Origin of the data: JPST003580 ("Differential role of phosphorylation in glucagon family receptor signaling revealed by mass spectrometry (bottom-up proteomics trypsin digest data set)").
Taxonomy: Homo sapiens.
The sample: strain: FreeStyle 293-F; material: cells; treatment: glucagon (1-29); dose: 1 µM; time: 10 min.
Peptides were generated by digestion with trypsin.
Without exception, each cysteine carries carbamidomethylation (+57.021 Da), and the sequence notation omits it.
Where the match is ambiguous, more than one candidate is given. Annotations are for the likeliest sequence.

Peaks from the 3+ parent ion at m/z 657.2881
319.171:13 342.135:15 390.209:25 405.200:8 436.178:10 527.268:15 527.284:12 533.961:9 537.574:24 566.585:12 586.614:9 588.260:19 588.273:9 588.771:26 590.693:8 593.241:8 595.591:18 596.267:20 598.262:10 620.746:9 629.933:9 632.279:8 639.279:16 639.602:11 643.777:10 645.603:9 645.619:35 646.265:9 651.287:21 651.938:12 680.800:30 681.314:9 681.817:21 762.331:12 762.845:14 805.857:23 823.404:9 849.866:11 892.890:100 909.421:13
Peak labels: 319.171 y3; 390.209 y4; 527.268 y5; 909.421 y9; 588.273 y11^2; 680.800 y13^2; 762.331 y14^2; 805.857 y15^2; 566.585 y16^3; 892.890 y17^2; 595.591 y17^3; 643.777 y12-NH3^2; 342.135 b4-H2O; 651.287 precursor-H2O^3
Suggested sequence: GQSSSYGQHESASHHASGR (very strong, 99%)
Modifications: none
Molecular formula: C78H116N30O31
Monoisotopic mass: 1968.8423 Da
Protein: Hornerin (HRNR, Q86YZ3)
Protein positions: 862-880